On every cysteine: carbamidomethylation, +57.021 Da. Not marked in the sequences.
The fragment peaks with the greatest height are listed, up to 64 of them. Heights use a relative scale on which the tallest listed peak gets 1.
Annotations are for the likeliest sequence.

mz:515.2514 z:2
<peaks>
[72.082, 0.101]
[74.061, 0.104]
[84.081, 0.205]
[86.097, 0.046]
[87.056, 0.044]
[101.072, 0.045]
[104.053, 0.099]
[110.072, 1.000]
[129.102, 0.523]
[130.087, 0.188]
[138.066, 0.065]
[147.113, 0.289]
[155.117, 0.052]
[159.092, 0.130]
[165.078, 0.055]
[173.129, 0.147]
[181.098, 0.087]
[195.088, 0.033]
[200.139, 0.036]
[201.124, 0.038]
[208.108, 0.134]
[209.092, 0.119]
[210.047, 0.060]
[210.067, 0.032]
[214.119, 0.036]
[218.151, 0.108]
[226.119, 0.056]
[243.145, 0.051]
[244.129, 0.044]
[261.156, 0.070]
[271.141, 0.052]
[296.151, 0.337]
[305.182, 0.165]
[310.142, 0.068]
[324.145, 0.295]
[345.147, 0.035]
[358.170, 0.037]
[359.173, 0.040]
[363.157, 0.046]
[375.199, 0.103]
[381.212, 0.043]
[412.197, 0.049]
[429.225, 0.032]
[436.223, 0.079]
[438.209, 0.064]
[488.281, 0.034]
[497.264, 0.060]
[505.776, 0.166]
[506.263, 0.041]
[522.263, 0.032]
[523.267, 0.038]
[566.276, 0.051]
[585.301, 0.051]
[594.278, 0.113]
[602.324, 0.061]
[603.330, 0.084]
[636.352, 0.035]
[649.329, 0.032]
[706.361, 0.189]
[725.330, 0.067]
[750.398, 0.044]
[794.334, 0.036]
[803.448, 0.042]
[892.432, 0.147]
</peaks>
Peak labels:
y1 +K 147.113
y2 +A 218.151
y3 +S 305.182
y4 +M 436.223
y7 +GGV 649.329
y8 +G 706.361
y9 +W 892.432
b2 +HW 324.145
b6 594.278
b7++ +M 363.157
y1-H2O 129.102
y1-NH3 130.087
y2-H2O 200.139
y2-NH3 201.124
y9-NH3++ 438.209
b8-H2O 794.334
a2 296.151
internal-GGV 214.119
internal-GGGV 271.141
imm(V) 72.082
imm(K-NH3) 84.081
imm(M) 104.053
imm(H) 110.072
imm(W) 159.092
Top candidate: HWGGGVMSAK (confidence 0.99)
Molecular formula: C45H68N14O12S | Calculated mass: 1028.4862 Da | Error: +2.0 ppm | Share of listed intensity explained: 64% | Bond coverage: 7 of 9 | Taxon: Caenorhabditis elegans

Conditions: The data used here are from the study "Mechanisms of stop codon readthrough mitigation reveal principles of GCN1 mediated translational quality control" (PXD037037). Organisms in this study: Caenorhabditis elegans and Homo sapiens. Cleavage enzyme: trypsin. The spectra come from Q Exactive HF, and fragmentation was by HCD.